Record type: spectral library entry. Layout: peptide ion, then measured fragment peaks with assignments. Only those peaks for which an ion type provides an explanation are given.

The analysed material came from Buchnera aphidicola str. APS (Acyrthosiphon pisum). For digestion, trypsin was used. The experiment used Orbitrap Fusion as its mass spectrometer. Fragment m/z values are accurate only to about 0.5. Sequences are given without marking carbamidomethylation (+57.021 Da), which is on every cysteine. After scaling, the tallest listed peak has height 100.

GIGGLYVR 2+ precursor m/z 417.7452
1) 136.05: I = 16 "imm Y"
2) 143.08: I = 100 "a2"
3) 157.15: I = 3 "y1-H2O"
4) 171.12: I = 9 "b2"
5) 175.08: I = 20 "y1"
6) 228.10: I = 13 "b3"
7) 274.24: I = 5 "y2"
8) 285.19: I = 3 "b4"
9) 420.31: I = 7 "y3-NH3"
10) 437.28: I = 13 "y3"
11) 438.32: I = 1 "y3 iso1"
12) 550.45: I = 4 "y4"
13) 607.51: I = 9 "y5"
14) 647.38: I = 4 "y6-NH3"
15) 664.41: I = 88 "y6"
16) 665.37: I = 24 "y6 iso1"
P(correct): 0.99

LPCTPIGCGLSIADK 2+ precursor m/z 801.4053
1) 129.12: I = 100 "y1-H2O"
2) 147.06: I = 48 "y1"
3) 183.19: I = 85 "a2"
4) 262.24: I = 47 "y2"
5) 333.22: I = 49 "y3"
6) 343.30: I = 32 "a3 or y7-H2O(2+)"
7) 371.23: I = 35 "b3"
8) 533.33: I = 32 "y5"
9) 646.37: I = 31 "y6"
10) 792.31: I = 54 "prec-H2O(2+)"
11) 920.50: I = 87 "y9"
12) 921.53: I = 32 "y9 iso1"
13) 1130.64: I = 82 "y11"
14) 1131.74: I = 39 "y11 iso1"
15) 1231.71: I = 32 "y12"
P(correct): 0.99